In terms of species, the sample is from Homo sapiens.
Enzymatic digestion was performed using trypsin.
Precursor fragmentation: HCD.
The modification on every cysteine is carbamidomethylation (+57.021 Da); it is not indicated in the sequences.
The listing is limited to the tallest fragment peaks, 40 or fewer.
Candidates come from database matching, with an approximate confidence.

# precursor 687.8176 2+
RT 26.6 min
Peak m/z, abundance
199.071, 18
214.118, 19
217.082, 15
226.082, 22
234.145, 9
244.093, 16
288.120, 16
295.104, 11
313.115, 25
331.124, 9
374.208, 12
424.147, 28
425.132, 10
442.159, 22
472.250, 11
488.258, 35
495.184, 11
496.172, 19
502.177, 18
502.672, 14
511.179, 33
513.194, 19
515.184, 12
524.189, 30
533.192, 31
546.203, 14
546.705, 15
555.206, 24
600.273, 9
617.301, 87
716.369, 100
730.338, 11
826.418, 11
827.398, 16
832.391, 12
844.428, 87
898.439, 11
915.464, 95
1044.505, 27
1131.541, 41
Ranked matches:
#1 ENSEAQVENAQR [very strong]
Modifications: none | Precursor error: +2.6 ppm | Taxon: Homo sapiens | Observed mass: 1373.621 Da | Order taken from the database: E1-N2, N9-R12
Identified fragments: 199.071 -> internal SE-H2O, 217.082 -> internal SE, 226.082 -> b2-H2O, 244.093 -> b2, 288.120 -> internal SEA, 313.115 -> b3-H2O, 331.124 -> b3, 442.159 -> b4-H2O, 488.258 -> y4, 513.194 -> b5-H2O, 600.273 -> y5-NH3, 617.301 -> y5, 716.369 -> y6, 826.418 -> y7-H2O, 827.398 -> y7-NH3, 844.428 -> y7, 898.439 -> y8-NH3, 915.464 -> y8, 1044.505 -> y9, 1131.541 -> y10